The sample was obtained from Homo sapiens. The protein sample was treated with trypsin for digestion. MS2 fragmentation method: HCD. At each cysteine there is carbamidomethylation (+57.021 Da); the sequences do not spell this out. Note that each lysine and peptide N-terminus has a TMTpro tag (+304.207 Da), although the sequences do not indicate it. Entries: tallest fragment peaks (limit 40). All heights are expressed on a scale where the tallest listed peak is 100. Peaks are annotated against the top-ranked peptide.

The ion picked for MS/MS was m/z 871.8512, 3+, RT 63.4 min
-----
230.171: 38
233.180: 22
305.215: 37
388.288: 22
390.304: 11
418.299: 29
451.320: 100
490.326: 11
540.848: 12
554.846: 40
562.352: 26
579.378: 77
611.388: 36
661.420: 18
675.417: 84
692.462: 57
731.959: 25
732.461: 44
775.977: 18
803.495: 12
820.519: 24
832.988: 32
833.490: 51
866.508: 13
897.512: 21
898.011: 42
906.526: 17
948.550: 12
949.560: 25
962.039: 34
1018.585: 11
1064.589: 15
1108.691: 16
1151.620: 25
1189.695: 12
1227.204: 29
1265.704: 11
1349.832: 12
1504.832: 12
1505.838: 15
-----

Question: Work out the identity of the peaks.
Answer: 451.320 y1; 579.378 y2; 692.462 y3; 820.519 y4; 949.560 y5; 1064.589 y6; 1151.620 y7; 1505.838 y10; 418.299 b1; 490.326 b3++; 1108.691 b4; 554.846 b4++; 611.388 b5++; 1349.832 b6; 675.417 b6++; 731.959 b7++; 832.988 b9++; 897.512 b10++; 562.352 y2-NH3; 803.495 y4-NH3; 390.304 a1; 305.215 cleaved tag; 732.461 b7++ iso1; 833.490 b9++ iso1; 898.011 b10++ iso1

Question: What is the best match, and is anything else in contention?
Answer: LKEELQLSDEQLQK (99%)

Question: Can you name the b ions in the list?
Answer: b1, b3, b4, b5, b6, b7, b9 and b10.